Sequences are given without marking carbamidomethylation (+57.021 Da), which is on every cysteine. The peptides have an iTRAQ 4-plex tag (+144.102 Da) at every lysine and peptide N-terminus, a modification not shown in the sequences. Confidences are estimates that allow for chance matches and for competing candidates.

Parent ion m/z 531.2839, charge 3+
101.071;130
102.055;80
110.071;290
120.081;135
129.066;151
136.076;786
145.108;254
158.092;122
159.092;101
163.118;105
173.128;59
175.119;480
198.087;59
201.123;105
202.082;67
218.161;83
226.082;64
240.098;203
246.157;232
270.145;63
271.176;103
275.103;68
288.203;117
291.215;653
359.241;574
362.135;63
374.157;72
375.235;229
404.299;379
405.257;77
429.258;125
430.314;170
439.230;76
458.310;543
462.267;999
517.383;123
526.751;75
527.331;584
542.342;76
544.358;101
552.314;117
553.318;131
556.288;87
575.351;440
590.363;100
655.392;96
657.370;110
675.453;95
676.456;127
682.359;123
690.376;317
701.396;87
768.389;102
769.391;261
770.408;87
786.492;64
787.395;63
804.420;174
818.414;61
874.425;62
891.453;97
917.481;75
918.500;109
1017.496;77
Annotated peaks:
175.119	y1 +R
288.203	y2 +L
375.235	y3 +S
462.267	y4 +S
575.351	y5 +L
690.376	y6 +D
804.420	y7 +N
891.453	y8 +S
246.157	b1 +T
359.241	b2 +L
458.310	b3 +V
701.396	b5 +S(+27.99)Q
1017.496	b8 +SND
158.092	y1-NH3
271.176	y2-NH3
787.395	y7-NH3
874.425	y8-NH3
218.161	a1
430.314	a3
173.128	internal-LS-CO
201.123	internal-LS
202.082	internal-SN
101.071	immonium Q
145.108	cleaved tag
Sequence: TLVS(+27.99)QSNDLSSLR
Estimated probability: 65%
Other candidates: TLVSQS(+27.99)NDLSSLR, 5%
Positional isomers that this scan does not fully resolve.
Precursor neutral mass: 1590.830 Da

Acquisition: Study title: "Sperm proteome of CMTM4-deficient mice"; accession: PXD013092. The sample was taken from Mus musculus. Sample details: material: sperm; itraq mix: Cmtm4 knockout and wild type. enzyme=trypsin. The measurements were made on Q Exactive.